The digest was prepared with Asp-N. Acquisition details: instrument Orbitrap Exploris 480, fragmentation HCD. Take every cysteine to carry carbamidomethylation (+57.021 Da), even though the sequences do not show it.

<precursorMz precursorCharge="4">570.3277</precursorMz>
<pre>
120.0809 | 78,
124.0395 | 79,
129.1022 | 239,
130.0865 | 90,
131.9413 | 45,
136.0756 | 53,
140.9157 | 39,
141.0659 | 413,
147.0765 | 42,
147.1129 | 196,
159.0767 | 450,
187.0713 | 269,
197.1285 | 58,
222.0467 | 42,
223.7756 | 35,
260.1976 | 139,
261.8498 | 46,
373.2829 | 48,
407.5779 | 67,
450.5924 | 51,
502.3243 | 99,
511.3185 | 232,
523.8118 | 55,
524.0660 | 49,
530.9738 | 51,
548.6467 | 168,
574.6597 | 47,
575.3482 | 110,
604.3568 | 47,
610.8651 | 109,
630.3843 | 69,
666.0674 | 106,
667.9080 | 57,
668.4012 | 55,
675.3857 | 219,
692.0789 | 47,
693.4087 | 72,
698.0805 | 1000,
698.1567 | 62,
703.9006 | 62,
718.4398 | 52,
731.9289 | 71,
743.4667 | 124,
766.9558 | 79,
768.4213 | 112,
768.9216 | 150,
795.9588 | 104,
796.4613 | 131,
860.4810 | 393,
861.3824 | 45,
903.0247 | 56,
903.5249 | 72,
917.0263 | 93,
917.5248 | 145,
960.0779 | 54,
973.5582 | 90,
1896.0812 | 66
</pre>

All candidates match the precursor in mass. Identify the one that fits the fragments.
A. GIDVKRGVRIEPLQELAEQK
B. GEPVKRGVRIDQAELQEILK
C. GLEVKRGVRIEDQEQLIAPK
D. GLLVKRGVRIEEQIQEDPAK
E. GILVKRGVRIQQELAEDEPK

B; GEPVKRGVRIDQAELQEILK.

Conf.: very high, 99%
Fragment matches:
  129.10 y(1)-H2O+
  130.09 y(1)-NH3+
  147.11 y(1)+
  159.08 a(2)+
  187.07 b(2)+
  260.20 y(2)+
  373.28 y(3)+
  502.32 y(4)+
  523.81 y(18)++++
  524.07 y(18)++++ isotope
  604.36 b(11)++
  630.38 y(5)+
  698.08 y(18)+++
  703.90 b(13)++
  743.47 y(6)+
  768.42 b(14)++
  768.92 b(14)++ isotope